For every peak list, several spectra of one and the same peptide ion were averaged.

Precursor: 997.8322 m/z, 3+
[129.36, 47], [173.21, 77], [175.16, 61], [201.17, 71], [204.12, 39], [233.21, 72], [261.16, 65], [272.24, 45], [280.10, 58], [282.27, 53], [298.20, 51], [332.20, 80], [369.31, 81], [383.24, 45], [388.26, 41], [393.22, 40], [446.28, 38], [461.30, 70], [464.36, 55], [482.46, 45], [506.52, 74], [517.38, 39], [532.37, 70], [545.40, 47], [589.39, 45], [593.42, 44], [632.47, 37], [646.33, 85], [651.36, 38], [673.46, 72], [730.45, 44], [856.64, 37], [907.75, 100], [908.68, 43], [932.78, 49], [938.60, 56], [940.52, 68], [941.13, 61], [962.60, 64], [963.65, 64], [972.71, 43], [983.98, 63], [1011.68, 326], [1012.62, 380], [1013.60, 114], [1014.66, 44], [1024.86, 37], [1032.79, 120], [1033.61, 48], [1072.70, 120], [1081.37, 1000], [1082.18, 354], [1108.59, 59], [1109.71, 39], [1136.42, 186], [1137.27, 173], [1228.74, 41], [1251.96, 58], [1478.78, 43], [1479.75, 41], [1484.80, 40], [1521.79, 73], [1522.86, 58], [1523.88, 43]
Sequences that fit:
- ASPYAGGVQPPSPAGAVQQQQQNHSLAFR [99%]
Elemental formula: C130H199N41O41
Cleavages seen: 11 of 28
Ions assigned:
[129.36, 47] ?, [173.21, 77] ?, [175.16, 61] y1, [201.17, 71] ?, [204.12, 39] ?, [233.21, 72] ?, [261.16, 65] ?, [272.24, 45] ?, [280.10, 58] ?, [282.27, 53] ?, [298.20, 51] ?, [332.20, 80] ?, [369.31, 81] ?, [383.24, 45] ?, [388.26, 41] ?, [393.22, 40] y3, [446.28, 38] ?, [461.30, 70] ?, [464.36, 55] ?, [482.46, 45] ?, [506.52, 74] ?, [517.38, 39] ?, [532.37, 70] ?, [545.40, 47] ?, [589.39, 45] ?, [593.42, 44] y5, [632.47, 37] ?, [646.33, 85] ?, [651.36, 38] ?, [673.46, 72] ?, [730.45, 44] y6, [856.64, 37] y15(2+), [907.75, 100] ?, [908.68, 43] ?, [932.78, 49] ?, [938.60, 56] ?, [940.52, 68] y17(2+), [941.13, 61] ?, [962.60, 64] ?, [963.65, 64] ?, [972.71, 43] ?, [983.98, 63] y18(2+), [1011.68, 326] ?, [1012.62, 380] ?, [1013.60, 114] ?, [1014.66, 44] ?, [1024.86, 37] ?, [1032.79, 120] y19(2+), [1033.61, 48] ?, [1072.70, 120] ?, [1081.37, 1000] y20(2+), [1082.18, 354] ?, [1108.59, 59] ?, [1109.71, 39] ?, [1136.42, 186] y21-H2O(2+) or y21-NH3(2+), [1137.27, 173] ?, [1228.74, 41] y10, [1251.96, 58] ?, [1478.78, 43] ?, [1479.75, 41] ?, [1484.80, 40] y12, [1521.79, 73] ?, [1522.86, 58] ?, [1523.88, 43] ?

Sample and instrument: The biological material was derived from Zea mays. Frag. method: HCD. Fragment masses are of low resolution, good to about 0.5 m/z.